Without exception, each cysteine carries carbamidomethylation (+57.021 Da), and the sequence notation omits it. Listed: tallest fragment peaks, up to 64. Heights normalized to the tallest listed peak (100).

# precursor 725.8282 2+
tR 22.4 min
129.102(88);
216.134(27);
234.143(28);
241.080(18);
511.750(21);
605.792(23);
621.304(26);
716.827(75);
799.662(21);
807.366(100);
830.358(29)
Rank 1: [Gln->pyro-Glu]-QESTSKADLNCSK
Posterior probability: 90%
Modifications: cyclisation to pyroglutamate on the N-terminus; Molecular formula: C57H95N17O25S; Mass error: +0.9 ppm; Matched intensity: 95%; Bond coverage: 5 of 12; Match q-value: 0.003; Protein: ORC ubiquitin ligase 1 (OBI1, Q5W0B1); Position in protein: 328-340; Taxon: Homo sapiens
Peak labels:
129.102(88) "y1-H2O";
216.134(27) "y2-H2O";
234.143(28) "y2";
241.080(18) "b2";
511.750(21) "y9++";
605.792(23) "y11++";
621.304(26) "y5";
716.827(75) "p-H2O++";
799.662(21) "none";
807.366(100) "y7";
830.358(29) "b8"

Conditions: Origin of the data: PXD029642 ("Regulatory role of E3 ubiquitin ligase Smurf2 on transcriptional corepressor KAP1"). The sample derives from Homo sapiens. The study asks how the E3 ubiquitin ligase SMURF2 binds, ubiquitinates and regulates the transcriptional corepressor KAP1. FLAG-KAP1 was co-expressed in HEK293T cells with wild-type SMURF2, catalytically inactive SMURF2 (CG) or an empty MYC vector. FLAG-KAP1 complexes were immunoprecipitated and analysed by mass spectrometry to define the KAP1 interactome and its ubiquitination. Sample details: strain: HEK293T; material: cells; genotype: FLAG-KAP1 overexpression. Protein digestion was performed with trypsin. Run on Q Exactive, fragmented with HCD.